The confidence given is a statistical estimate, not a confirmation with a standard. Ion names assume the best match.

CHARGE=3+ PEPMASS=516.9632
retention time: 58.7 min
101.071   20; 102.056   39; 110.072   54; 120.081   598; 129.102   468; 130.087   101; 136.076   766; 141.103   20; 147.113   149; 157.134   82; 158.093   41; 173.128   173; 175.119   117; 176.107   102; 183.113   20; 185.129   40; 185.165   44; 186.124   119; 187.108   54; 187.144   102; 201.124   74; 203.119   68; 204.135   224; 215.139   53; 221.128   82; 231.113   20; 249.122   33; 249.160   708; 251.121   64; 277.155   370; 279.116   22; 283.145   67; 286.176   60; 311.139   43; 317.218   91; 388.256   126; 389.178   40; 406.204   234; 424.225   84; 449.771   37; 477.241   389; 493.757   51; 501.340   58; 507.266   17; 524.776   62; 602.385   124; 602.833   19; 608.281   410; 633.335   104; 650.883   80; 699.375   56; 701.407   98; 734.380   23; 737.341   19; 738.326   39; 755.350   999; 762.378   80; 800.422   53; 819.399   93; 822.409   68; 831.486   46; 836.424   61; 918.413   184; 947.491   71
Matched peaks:
* 147.11 = y1
* 204.14 = y2
* 317.22 = y3
* 388.26 = y4
* 501.34 = y5
* 602.39 = y6
* 650.88 = y12^2+
* 701.41 = y13^2+
* 249.12 = b2
* 633.34 = b5
* 762.38 = b6
* 819.40 = b7
* 947.49 = b8
* 524.78 = b9^2+
* 129.10 = y1-H2O
* 130.09 = y1-NH3
* 186.12 = y2-H2O
* 187.11 = y2-NH3
* 449.77 = y9-H2O^2+
* 231.11 = b2-H2O
* 221.13 = a2
* 734.38 = a6
* 286.18 = internal TIA
* 102.06 = immonium E
* 120.08 = immonium F
Proposed sequence: FTLRDEGKTIAIGK
Estimated confidence: near certain, 99%
Mods: none
Chemical formula: C69H117N19O21
Monoisotopic mass: 1547.8671 Da
Mass error: +0.4 ppm
Bond coverage: 11 of 13
Observed mass: 1547.868 Da
Order not fixed by the main ion series: L3-D5

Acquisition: Taxonomy: Homo sapiens. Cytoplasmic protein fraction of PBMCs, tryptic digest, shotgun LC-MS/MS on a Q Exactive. The sample: material: peripheral blood mononuclear cells; treatment: inflammatory stimulation plus dexamethasone; extract: cytoplasmic proteins. Proteins were cut into peptides with trypsin. The peptide ions were fragmented by HCD.